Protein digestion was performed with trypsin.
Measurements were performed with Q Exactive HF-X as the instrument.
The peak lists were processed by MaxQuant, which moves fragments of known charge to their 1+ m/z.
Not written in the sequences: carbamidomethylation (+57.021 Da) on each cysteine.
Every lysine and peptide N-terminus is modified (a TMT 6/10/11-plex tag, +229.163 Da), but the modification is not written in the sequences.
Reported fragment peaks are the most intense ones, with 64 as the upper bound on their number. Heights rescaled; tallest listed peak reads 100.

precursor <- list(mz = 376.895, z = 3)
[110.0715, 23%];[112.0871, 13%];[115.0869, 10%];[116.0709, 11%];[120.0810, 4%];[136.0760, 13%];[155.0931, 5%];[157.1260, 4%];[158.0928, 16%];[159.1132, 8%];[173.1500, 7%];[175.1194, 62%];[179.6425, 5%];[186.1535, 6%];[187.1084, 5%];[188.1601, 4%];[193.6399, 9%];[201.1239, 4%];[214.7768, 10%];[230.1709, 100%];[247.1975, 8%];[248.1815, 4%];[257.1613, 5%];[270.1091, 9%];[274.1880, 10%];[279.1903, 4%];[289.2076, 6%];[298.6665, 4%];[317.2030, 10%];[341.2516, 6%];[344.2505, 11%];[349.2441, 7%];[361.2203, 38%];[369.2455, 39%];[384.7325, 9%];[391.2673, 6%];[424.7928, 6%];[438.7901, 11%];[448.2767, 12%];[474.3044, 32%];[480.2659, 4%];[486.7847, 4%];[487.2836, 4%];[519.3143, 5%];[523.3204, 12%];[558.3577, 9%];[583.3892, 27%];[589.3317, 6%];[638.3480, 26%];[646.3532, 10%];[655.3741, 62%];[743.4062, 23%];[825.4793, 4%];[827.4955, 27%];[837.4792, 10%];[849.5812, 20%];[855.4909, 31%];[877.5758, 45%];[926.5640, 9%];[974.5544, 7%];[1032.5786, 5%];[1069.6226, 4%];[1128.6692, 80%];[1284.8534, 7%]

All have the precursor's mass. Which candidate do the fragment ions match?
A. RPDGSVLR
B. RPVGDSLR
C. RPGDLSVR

The answer is C, RPGDLSVR. b and y ions matched: 6 for A, 4 for B and 11 for C.

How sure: 99%
Peak assignments:
ion	m/z
immonium R-NH3	112.0871
y(1)-NH3	158.0928
y(1)	175.1194
b(1) 2+	193.6399
whole tag	230.1709
y(2)-NH3	257.1613
internal PGD	270.1091
y(2)	274.1880
y(3)	361.2203
b(5) 2+	384.7325
y(4)	474.3044
b(3)-NH3	523.3204
y(5)	589.3317
b(4)-NH3	638.3480
y(6)	646.3532
b(4)	655.3741
y(7)	743.4062
a(6)	827.4955
b(6)-H2O	837.4792
b(6)	855.4909
prec	1128.6692